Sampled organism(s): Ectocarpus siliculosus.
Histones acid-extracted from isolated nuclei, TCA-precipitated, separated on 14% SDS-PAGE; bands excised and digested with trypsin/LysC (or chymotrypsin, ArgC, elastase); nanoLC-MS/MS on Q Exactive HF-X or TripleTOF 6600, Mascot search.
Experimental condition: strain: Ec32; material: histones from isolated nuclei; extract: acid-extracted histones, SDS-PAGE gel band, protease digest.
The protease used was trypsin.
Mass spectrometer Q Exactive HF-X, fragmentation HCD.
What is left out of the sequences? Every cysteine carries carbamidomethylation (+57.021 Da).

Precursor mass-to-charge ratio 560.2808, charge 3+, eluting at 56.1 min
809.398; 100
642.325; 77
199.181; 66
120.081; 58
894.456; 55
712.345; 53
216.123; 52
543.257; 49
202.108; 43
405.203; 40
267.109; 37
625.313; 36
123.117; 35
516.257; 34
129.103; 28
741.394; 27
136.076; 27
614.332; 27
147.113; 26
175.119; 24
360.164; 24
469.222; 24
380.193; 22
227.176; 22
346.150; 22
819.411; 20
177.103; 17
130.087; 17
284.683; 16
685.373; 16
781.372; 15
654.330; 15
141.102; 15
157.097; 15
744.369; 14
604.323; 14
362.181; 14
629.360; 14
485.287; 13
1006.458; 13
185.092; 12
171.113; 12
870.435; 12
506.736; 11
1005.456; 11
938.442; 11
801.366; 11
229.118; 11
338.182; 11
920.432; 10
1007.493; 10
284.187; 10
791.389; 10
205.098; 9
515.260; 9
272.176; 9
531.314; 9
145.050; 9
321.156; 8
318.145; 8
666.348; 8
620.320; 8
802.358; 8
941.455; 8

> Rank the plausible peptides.
HELYVVEPSGVMYR
Confidence in the match: 99%
Alternatives: nothing close

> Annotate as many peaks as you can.
129.103: internal-GV-CO, 136.076: imm(Y), 157.097: internal-GV, 175.119: y1, 185.092: internal-PS, 229.118: internal-VE, 267.109: b2, 321.156: y2-NH3, 338.182: y2, 362.181: b3-H2O, 380.193: b3, 405.203: y7++, 469.222: y3, 515.260: a4, 543.257: b4, 614.332: a5, 625.313: y5, 642.325: b5, 712.345: y6, 741.394: b6, 791.389: y7-H2O, 809.398: y7, 870.435: b7, 920.432: y8-H2O, 938.442: y8

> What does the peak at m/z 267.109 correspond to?
You are looking at b2 at m/z 267.109, which corresponds to the first 2 residues (HE), charge 1+.

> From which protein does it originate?
Proteasome subunit alpha type (Esi_0078_0077, D8LT05), residues 148 to 161.

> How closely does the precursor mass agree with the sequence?
From the calculated m/z, 560.2801, an error of +1.2 ppm follows.